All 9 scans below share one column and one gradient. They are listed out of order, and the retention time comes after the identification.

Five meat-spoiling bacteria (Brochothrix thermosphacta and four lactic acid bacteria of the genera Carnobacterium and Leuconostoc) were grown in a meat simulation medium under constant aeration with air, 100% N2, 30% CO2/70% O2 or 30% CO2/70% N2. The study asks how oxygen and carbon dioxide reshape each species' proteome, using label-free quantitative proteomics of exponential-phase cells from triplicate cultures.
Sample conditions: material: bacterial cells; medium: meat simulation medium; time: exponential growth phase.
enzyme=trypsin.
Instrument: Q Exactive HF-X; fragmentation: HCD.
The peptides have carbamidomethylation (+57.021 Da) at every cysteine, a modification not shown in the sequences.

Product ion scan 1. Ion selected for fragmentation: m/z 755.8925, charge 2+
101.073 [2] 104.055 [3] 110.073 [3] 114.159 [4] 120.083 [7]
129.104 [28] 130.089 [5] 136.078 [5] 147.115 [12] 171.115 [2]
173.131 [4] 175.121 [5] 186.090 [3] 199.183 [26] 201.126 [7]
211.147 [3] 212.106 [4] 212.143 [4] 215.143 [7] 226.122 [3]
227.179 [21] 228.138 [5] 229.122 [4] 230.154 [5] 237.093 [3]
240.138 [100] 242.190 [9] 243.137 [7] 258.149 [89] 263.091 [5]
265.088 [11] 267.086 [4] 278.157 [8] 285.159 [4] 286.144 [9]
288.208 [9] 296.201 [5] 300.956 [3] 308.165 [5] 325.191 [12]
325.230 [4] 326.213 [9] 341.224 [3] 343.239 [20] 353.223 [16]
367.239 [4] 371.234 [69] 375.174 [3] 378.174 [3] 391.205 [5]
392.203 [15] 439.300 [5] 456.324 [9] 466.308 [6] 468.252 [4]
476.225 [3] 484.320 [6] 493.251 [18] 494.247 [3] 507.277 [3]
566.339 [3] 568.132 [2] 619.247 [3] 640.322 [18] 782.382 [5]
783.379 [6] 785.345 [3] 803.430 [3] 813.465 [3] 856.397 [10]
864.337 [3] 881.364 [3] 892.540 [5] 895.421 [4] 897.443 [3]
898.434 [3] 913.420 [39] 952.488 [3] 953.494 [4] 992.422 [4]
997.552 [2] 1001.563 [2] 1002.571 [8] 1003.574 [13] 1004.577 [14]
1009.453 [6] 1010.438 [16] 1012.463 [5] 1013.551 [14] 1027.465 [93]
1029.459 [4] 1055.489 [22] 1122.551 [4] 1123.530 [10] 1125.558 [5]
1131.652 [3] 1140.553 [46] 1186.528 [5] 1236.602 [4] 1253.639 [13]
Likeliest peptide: GSILINGTDFTNMK - 99%
Assigned peaks: y1+ at 147.115; y2+ at 278.157; y3+ at 392.203; y4+ at 493.251; y5+ at 640.322; y7+ at 856.397; y8+ at 913.420; y9+ at 1027.465; y10+ at 1140.553; y11+ at 1253.639; b3+ at 258.149; b4+ at 371.234; b5+ at 484.320; y1-H2O+ at 129.104; y1-NH3+ at 130.089; y3-NH3+ at 375.174; y4-NH3+ at 476.225; y9-H2O+ at 1009.453; y9-NH3+ at 1010.438; y10-H2O+ at 1122.551; y10-NH3+ at 1123.530; y11-NH3+ at 1236.602; b3-H2O+ at 240.138; b4-H2O+ at 353.223; b5-H2O+ at 466.308; a3+ at 230.154; a4+ at 343.239; a5+ at 456.324; SI-CO internal at 173.131; IL-CO internal at 199.183; SI internal at 201.126; IL internal at 227.179; IN internal at 228.138; ING internal at 285.159; LIN internal at 341.224; immonium M at 104.055; immonium F at 120.083
Elution time: 52.0 minutes

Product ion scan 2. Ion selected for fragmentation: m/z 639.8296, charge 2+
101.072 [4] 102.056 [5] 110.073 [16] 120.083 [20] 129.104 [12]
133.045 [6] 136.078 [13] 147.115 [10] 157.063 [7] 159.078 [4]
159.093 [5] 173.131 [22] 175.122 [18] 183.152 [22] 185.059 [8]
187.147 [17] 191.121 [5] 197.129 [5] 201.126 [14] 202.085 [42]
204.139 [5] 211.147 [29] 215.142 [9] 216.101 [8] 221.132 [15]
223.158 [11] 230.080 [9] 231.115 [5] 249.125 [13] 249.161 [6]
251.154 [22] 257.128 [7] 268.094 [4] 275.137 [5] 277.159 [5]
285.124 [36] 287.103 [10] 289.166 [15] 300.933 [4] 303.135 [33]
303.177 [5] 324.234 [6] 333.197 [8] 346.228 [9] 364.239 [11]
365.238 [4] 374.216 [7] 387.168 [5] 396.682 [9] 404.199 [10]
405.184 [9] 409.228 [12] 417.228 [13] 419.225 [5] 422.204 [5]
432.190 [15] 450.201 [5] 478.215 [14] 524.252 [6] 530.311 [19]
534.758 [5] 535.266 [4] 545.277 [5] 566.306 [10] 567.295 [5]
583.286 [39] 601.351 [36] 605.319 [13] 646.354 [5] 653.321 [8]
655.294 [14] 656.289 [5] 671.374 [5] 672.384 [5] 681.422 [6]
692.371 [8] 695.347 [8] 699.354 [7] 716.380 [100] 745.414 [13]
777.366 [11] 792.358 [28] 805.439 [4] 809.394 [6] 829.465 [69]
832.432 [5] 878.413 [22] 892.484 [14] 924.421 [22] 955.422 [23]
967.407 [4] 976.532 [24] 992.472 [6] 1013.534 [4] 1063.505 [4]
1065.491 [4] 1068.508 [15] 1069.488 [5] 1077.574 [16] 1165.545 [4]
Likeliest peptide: LPLYHMDAYR - 99%
Assigned peaks: y1+ at 175.122; y3+ at 409.228; y4+ at 524.252; y5+ at 655.294; y6+ at 792.358; y6++ at 396.682; y7+ at 955.422; y7++ at 478.215; y8+ at 1068.508; y8++ at 534.758; y9++ at 583.286; b2+ at 211.147; b3+ at 324.234; a2+ at 183.152; PLY internal at 374.216; immonium H at 110.073; immonium Y at 136.078
Elution time: 42.2 minutes

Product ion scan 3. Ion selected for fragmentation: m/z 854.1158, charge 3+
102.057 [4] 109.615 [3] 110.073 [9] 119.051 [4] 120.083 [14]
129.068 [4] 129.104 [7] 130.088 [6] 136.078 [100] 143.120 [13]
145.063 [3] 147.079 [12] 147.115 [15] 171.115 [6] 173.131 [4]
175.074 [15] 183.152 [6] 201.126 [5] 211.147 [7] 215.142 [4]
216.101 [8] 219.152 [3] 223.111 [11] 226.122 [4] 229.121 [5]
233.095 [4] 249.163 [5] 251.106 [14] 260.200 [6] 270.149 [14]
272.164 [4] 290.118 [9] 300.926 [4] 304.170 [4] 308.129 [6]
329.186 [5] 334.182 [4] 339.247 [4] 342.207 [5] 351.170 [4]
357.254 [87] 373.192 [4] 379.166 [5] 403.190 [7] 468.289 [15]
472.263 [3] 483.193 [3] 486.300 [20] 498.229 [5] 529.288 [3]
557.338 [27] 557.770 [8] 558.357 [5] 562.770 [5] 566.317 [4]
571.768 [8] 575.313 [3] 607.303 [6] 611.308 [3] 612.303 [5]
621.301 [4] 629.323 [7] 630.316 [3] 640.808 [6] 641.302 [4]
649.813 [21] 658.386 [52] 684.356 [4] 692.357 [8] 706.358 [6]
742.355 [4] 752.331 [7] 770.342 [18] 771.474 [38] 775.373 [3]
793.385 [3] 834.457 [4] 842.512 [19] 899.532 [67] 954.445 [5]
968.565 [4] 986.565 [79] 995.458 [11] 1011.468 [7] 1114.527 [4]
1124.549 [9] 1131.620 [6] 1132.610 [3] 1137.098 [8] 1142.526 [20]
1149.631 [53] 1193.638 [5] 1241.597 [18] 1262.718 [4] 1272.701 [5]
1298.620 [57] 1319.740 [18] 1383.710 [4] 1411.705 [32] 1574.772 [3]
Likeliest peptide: SSIDETHPQFVGIYSGALTAEPLK - 99%
Assigned peaks: y1+ at 147.115; y2+ at 260.200; y3+ at 357.254; y4+ at 486.300; y5+ at 557.338; y6+ at 658.386; y7+ at 771.474; y8+ at 842.512; y9+ at 899.532; y10+ at 986.565; y11+ at 1149.631; y12+ at 1262.718; y13+ at 1319.740; y21++ at 1137.098; y22++ at 1193.638; b2+ at 175.074; b4+ at 403.190; b7+ at 770.342; b9+ at 995.458; b9++ at 498.229; b10+ at 1142.526; b10++ at 571.768; b11+ at 1241.597; b11++ at 621.301; b12+ at 1298.620; b12++ at 649.813; b13+ at 1411.705; b13++ at 706.358; b14+ at 1574.772; y1-H2O+ at 129.104; y1-NH3+ at 130.088; y4-H2O+ at 468.289; y11-H2O+ at 1131.620; y11-NH3+ at 1132.610; y11-H2O++ at 566.317; b3-H2O+ at 270.149; b7-H2O+ at 752.331; b12-H2O++ at 640.808; b12-NH3++ at 641.302; a2+ at 147.079; a10+ at 1114.527; a13+ at 1383.710; GA internal at 129.068; GI-CO internal at 143.120; SG internal at 145.063; GI internal at 171.115; SI-CO internal at 173.131; PL-CO internal at 183.152; SI internal at 201.126; PL internal at 211.147; LT internal at 215.142; SGA internal at 216.101; YS-CO internal at 223.111; PQ internal at 226.122; ID internal at 229.121; YS-H2O internal at 233.095; YS internal at 251.106; YSG-H2O internal at 290.118; FVG internal at 304.170; YSG internal at 308.129; SGAL internal at 329.186; GIY internal at 334.182; PQF internal at 373.192; YSGA internal at 379.166; PQFV internal at 472.263; DETH internal at 483.193; PQFVG internal at 529.288; immonium E at 102.057; immonium H at 110.073; immonium F at 120.083; immonium Y at 136.078
Elution time: 54.3 minutes

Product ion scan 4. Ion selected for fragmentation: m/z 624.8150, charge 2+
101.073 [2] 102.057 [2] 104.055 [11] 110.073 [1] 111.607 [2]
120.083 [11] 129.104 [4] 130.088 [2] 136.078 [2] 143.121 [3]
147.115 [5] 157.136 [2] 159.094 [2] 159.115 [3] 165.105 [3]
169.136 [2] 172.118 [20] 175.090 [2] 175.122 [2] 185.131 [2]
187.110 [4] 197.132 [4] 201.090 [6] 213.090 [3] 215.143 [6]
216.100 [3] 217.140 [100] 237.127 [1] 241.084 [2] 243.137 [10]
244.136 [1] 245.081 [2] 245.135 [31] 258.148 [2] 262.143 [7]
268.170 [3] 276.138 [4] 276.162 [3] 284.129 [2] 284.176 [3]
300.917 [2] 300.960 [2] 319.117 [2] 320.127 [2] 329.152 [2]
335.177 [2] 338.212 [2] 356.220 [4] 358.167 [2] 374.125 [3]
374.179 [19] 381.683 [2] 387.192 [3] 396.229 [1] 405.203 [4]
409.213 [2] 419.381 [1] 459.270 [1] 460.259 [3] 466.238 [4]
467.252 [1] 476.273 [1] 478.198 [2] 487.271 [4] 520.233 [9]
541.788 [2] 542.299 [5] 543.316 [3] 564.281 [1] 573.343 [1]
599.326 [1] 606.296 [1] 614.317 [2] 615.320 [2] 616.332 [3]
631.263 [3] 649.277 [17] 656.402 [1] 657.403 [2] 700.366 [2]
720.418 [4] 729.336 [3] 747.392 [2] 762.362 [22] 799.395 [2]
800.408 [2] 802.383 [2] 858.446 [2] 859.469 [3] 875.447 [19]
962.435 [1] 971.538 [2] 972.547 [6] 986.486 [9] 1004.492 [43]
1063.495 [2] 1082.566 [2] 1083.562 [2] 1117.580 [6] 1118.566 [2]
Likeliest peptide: MIELIEDEEK - 99%
Assigned peaks: y1+ at 147.115; y2+ at 276.162; y3+ at 405.203; y4+ at 520.233; y5+ at 649.277; y6+ at 762.362; y6++ at 381.683; y7+ at 875.447; y8+ at 1004.492; y9+ at 1117.580; b2+ at 245.135; b3+ at 374.179; b4+ at 487.271; y1-H2O+ at 129.104; y1-NH3+ at 130.088; y2-H2O+ at 258.148; y3-H2O+ at 387.192; y5-H2O+ at 631.263; y8-H2O+ at 986.486; a2+ at 217.140; a4+ at 459.270; IE-CO internal at 215.143; IE internal at 243.137; ED internal at 245.081; IED internal at 358.167; EDE internal at 374.125; immonium E at 102.057; immonium M at 104.055
Elution time: 46.6 minutes

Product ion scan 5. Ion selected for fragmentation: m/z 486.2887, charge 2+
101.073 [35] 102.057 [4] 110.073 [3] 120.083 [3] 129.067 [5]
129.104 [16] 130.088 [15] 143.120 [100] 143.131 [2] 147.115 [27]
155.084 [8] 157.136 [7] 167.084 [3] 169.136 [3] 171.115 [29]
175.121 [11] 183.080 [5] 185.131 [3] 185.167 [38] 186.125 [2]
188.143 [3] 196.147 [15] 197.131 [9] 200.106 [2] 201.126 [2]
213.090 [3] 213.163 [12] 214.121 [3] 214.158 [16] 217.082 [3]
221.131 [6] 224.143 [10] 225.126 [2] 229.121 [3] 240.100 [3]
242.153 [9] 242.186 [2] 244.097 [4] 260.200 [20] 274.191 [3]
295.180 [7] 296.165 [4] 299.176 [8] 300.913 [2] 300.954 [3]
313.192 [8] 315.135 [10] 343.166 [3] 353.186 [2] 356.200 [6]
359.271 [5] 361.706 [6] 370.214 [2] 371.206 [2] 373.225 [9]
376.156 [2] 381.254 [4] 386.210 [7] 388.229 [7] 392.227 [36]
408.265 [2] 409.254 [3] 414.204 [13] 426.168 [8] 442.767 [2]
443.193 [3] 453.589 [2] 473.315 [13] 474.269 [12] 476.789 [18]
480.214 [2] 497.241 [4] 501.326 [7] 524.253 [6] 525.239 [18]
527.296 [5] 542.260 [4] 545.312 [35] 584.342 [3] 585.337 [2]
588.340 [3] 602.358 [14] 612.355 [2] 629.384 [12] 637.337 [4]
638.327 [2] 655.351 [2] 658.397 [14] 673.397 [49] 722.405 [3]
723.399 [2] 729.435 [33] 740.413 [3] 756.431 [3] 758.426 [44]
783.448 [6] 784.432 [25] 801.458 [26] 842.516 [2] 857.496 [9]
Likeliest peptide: GLQAENVIK - 99%
Assigned peaks: y1+ at 147.115; y2+ at 260.200; y3+ at 359.271; y4+ at 473.315; y5+ at 602.358; y6+ at 673.397; y7+ at 801.458; b2+ at 171.115; b3+ at 299.176; b4+ at 370.214; y1-H2O+ at 129.104; y1-NH3+ at 130.088; y5-NH3+ at 585.337; y7-H2O+ at 783.448; y7-NH3+ at 784.432; y7-H2O++ at 392.227; b4-NH3+ at 353.186; a2+ at 143.120; LQA internal at 313.192; AEN internal at 315.135; ENV internal at 343.166; AENV internal at 414.204; QAEN internal at 443.193; immonium Q at 101.073; immonium E at 102.057
Elution time: 36.9 minutes

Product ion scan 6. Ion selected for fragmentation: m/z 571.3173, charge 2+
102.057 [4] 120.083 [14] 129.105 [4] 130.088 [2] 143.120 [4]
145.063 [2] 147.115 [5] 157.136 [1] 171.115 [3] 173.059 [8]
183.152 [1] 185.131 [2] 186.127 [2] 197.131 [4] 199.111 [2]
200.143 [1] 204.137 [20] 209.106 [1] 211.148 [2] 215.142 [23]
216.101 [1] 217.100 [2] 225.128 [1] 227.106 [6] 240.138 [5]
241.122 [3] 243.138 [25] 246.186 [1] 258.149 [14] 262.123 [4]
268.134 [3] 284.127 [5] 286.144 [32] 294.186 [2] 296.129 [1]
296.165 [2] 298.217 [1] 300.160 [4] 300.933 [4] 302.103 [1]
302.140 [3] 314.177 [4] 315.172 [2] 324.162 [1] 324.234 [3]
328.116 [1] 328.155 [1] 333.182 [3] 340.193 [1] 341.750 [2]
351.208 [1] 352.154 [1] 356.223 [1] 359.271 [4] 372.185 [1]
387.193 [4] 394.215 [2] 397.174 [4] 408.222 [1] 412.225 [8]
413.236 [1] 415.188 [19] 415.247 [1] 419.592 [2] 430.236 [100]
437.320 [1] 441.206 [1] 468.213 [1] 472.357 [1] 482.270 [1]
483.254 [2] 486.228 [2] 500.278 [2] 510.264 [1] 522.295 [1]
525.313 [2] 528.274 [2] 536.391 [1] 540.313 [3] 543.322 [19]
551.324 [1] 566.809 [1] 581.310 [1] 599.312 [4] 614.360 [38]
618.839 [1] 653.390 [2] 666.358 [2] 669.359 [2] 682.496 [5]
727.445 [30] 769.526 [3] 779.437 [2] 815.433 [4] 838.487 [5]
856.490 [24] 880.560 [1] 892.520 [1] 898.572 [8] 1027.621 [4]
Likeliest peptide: DGLEIALPEGK - 99%
Assigned peaks: y1+ at 147.115; y2+ at 204.137; y3+ at 333.182; y4+ at 430.236; y5+ at 543.322; y6+ at 614.360; y7+ at 727.445; y8+ at 856.490; b2+ at 173.059; b3+ at 286.144; b4+ at 415.188; b5+ at 528.274; b6+ at 599.312; y1-H2O+ at 129.105; y1-NH3+ at 130.088; y2-H2O+ at 186.127; y3-H2O+ at 315.172; y4-H2O+ at 412.225; y5-H2O+ at 525.313; y8-H2O+ at 838.487; b3-H2O+ at 268.134; b4-H2O+ at 397.174; b5-H2O+ at 510.264; a2+ at 145.063; a3+ at 258.149; a4+ at 387.193; a5+ at 500.278; GL-CO internal at 143.120; IA-CO internal at 157.136; GL internal at 171.115; LP-CO internal at 183.152; IA internal at 185.131; PE-CO internal at 199.111; LP internal at 211.148; LE-CO internal at 215.142; LE-H2O internal at 225.128; PE internal at 227.106; LE internal at 243.138; PEG internal at 284.127; EIA-H2O internal at 296.165; IAL internal at 298.217; GLE internal at 300.160; EIA internal at 314.177; LPE internal at 340.193; LEI internal at 356.223; immonium E at 102.057
Elution time: 50.5 minutes

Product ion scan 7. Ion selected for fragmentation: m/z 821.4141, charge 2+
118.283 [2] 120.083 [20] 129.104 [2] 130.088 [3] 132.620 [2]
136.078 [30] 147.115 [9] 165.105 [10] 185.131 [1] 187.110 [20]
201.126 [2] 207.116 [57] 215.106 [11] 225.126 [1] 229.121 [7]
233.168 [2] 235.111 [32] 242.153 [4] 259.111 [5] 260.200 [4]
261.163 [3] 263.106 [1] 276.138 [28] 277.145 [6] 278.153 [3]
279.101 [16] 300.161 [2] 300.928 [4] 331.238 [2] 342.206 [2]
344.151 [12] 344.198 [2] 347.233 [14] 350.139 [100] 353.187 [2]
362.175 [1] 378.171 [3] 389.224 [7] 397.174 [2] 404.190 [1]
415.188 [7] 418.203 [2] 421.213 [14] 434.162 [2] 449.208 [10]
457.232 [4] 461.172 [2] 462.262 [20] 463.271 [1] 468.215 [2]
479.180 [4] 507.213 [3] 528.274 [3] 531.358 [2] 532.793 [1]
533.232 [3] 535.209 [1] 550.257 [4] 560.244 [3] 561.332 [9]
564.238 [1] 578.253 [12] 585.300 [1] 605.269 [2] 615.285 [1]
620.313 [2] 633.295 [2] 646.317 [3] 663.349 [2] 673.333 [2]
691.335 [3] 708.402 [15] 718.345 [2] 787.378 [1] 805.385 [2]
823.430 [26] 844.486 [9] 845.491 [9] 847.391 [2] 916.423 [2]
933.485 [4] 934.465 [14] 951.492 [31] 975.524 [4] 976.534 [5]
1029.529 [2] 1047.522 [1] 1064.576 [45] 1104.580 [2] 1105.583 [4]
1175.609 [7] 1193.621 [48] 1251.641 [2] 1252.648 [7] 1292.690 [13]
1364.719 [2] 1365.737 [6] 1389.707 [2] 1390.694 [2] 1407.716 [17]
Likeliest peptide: AYDVELQDFVDSIK - 99%
Assigned peaks: y1+ at 147.115; y2+ at 260.200; y3+ at 347.233; y4+ at 462.262; y5+ at 561.332; y6+ at 708.402; y7+ at 823.430; y8+ at 951.492; y9+ at 1064.576; y9++ at 532.793; y10+ at 1193.621; y11+ at 1292.690; y12+ at 1407.716; b2+ at 235.111; b3+ at 350.139; b4+ at 449.208; b5+ at 578.253; b6+ at 691.335; y1-H2O+ at 129.104; y1-NH3+ at 130.088; y8-H2O+ at 933.485; y8-NH3+ at 934.465; y10-H2O+ at 1175.609; y12-H2O+ at 1389.707; y12-NH3+ at 1390.694; b5-H2O+ at 560.244; b6-H2O+ at 673.333; b8-H2O+ at 916.423; a2+ at 207.116; a4+ at 421.213; a5+ at 550.257; DV-CO internal at 187.110; SI internal at 201.126; DV internal at 215.106; VE internal at 229.121; LQ internal at 242.153; DF internal at 263.106; YD internal at 279.101; VEL internal at 342.206; DVE internal at 344.151; DFV internal at 362.175; YDV internal at 378.171; DVEL internal at 457.232; YDVE internal at 507.213; immonium F at 120.083; immonium Y at 136.078
Likely co-fragmented peptide: FQLFEMPSETVLAK, charge 2, m/z 820.44; its peaks: b2+ at 276.138; y3+ at 331.238; b3+ at 389.224; y5+ at 531.358; y8+ at 844.486; y9+ at 975.524; y10+ at 1104.580; y11+ at 1251.641
Elution time: 60.4 minutes

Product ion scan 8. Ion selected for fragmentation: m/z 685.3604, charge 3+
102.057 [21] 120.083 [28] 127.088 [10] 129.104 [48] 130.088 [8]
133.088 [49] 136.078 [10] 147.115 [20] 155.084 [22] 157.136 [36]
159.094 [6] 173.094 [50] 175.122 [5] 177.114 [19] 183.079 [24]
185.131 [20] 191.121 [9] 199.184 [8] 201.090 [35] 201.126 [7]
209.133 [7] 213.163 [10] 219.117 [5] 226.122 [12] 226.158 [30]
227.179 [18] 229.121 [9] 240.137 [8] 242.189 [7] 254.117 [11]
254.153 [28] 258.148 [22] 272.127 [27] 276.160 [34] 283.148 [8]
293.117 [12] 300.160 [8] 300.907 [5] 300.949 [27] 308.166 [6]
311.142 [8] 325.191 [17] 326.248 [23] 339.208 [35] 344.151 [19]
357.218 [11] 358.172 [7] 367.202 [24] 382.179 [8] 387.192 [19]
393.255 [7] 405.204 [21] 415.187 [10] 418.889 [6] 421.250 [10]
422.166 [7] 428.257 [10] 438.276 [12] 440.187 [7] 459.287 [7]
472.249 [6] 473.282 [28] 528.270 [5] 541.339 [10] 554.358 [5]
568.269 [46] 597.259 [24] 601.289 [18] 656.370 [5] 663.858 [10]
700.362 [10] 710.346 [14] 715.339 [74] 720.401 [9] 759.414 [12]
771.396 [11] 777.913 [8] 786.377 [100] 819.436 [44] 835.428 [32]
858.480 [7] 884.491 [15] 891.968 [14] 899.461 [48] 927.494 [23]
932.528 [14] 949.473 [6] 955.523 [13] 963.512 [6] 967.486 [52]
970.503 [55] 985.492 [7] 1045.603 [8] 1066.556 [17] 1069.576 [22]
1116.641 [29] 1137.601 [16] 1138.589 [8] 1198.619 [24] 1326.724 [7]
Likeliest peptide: EAAIDDLKEVALAFYEEK - 99%
Assigned peaks: y1+ at 147.115; y2+ at 276.160; y3+ at 405.204; y4+ at 568.269; y5+ at 715.339; y5++ at 358.172; y6+ at 786.377; y7+ at 899.461; y8+ at 970.503; y9+ at 1069.576; y10+ at 1198.619; y11+ at 1326.724; y11++ at 663.858; y12++ at 720.401; y13++ at 777.913; y14++ at 835.428; y15++ at 891.968; y16++ at 927.494; b2+ at 201.090; b3+ at 272.127; b9+ at 985.492; y1-H2O+ at 129.104; y1-NH3+ at 130.088; y2-H2O+ at 258.148; y3-H2O+ at 387.192; b2-H2O+ at 183.079; b3-H2O+ at 254.117; b4-H2O+ at 367.202; b6-H2O+ at 597.259; b7-H2O+ at 710.346; b9-H2O+ at 967.486; b10-H2O+ at 1066.556; b11-H2O+ at 1137.601; b11-NH3+ at 1138.589; a1+ at 102.057; a2+ at 173.094; AI-CO internal at 157.136; AI internal at 185.131; AF-CO internal at 191.121; ID-CO internal at 201.126; AF internal at 219.117; ID internal at 229.121; LK internal at 242.189; FY-CO internal at 283.148; YE internal at 293.117; AID internal at 300.160; FY internal at 311.142; IDD internal at 344.151; DLK internal at 357.218; AFY internal at 382.179; AIDD internal at 415.187; KEVA internal at 428.257; FYE internal at 440.187; DDLK internal at 472.249; immonium F at 120.083; immonium Y at 136.078
Elution time: 63.5 minutes

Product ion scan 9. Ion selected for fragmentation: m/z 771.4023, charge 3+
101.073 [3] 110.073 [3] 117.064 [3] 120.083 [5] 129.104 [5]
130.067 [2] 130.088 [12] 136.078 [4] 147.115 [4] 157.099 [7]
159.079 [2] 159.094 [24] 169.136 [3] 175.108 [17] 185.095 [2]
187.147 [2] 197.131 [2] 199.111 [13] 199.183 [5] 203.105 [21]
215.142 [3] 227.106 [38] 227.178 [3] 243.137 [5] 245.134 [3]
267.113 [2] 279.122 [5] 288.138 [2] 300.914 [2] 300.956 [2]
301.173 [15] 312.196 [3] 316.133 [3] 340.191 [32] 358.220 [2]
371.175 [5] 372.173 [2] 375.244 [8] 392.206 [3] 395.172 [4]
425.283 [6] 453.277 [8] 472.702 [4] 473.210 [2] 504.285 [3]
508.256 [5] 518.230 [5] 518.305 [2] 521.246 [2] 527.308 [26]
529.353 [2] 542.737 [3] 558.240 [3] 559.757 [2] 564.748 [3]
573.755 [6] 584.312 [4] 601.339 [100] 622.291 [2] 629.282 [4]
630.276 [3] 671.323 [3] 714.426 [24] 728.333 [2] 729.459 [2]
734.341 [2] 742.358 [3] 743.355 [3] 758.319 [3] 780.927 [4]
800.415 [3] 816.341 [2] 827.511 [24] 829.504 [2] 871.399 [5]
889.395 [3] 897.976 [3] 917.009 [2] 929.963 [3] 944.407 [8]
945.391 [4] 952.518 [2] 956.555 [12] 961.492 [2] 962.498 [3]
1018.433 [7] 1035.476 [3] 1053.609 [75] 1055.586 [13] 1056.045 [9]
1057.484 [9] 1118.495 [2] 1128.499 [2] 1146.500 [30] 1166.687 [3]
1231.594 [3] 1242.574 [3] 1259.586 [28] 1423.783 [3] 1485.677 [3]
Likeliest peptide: TTWEAYHEQIPELLPESLR - 99%
Assigned peaks: y3+ at 375.244; y4+ at 504.285; y5+ at 601.339; y5++ at 301.173; y6+ at 714.426; y7+ at 827.511; y8+ at 956.555; y9+ at 1053.609; y9++ at 527.308; y10+ at 1166.687; y12+ at 1423.783; y13++ at 780.927; y15++ at 897.976; y16++ at 962.498; b2+ at 203.105; b4+ at 518.230; b7+ at 889.395; b8+ at 1018.433; b9+ at 1146.500; b9++ at 573.755; b10+ at 1259.586; b12+ at 1485.677; b12++ at 743.355; y3-NH3+ at 358.220; y5-NH3+ at 584.312; y9-H2O++ at 518.305; b2-H2O+ at 185.095; b3-H2O+ at 371.175; b7-H2O+ at 871.399; b9-H2O+ at 1128.499; b9-H2O++ at 564.748; b10-NH3+ at 1242.574; b12-H2O++ at 734.341; a2+ at 175.108; a10+ at 1231.594; PE-CO internal at 199.111; LL-CO internal at 199.183; EL-CO internal at 215.142; PE internal at 227.106; LL internal at 227.178; EL internal at 243.137; HE internal at 267.113; TW internal at 288.138; WE internal at 316.133; IPE internal at 340.191; AYH internal at 372.173; HEQ internal at 395.172; IPEL internal at 453.277; HEQI internal at 508.256; YHEQ internal at 558.240; immonium Q at 101.073; immonium H at 110.073; immonium Y at 136.078; immonium W at 159.094
Elution time: 56.1 minutes